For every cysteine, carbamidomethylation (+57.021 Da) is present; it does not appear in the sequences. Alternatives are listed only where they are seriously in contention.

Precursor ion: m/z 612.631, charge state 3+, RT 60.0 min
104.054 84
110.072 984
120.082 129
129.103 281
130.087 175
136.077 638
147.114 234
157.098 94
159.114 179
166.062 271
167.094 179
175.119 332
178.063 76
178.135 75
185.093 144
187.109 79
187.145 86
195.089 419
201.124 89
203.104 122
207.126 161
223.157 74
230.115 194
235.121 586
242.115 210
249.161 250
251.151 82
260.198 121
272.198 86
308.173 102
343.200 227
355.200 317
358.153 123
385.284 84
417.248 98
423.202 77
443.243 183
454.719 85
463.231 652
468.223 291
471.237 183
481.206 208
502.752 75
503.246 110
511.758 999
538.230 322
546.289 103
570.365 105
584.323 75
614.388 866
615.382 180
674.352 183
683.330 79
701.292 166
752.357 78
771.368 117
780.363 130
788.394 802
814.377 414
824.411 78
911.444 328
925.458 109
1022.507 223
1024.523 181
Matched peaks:
110.07,Imm-H
136.08,Imm-Y
167.09,int GH-CO
175.12,y1
195.09,int GH
207.13,int PH-CO
223.16,int HL-CO
235.12,int PH
249.16,a2
251.15,int HL
308.17,int GHL
358.15,int YGH
417.25,y3
423.20,int GHLD
443.24,a4
454.72,y7-NH3²⁺
463.23,y7²⁺
471.24,b4
481.21,int HLDD
502.75,y8-H2O²⁺
503.25,y8-NH3²⁺
511.76,y8²⁺
546.29,y4
584.32,b5
674.35,y5
683.33,y11²⁺
771.37,y6-NH3
780.36,y13²⁺
788.39,y6
814.38,b7
925.46,y7
1022.51,y8
Best match: LYGHLDDPHNQEIER
Assignment confidence: 99%
Mods: none; Chemical formula: C79H118N24O27; Monoisotopic mass: 1834.8598 Da; Explained intensity: 60%; Backbone bonds with an ion: 10 of 14; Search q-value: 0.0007; Protein match: Aconitate hydratase, mitochondrial (ACO1, P82611); Protein positions: 67-81; Taxon: Candida albicans

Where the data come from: Species sampled: Candida albicans. Experimental condition: material: isolated mitochondria; extract: FASP trypsin digest. The sample was digested using trypsin. Mass spectrometer LTQ Orbitrap Elite, fragmentation HCD.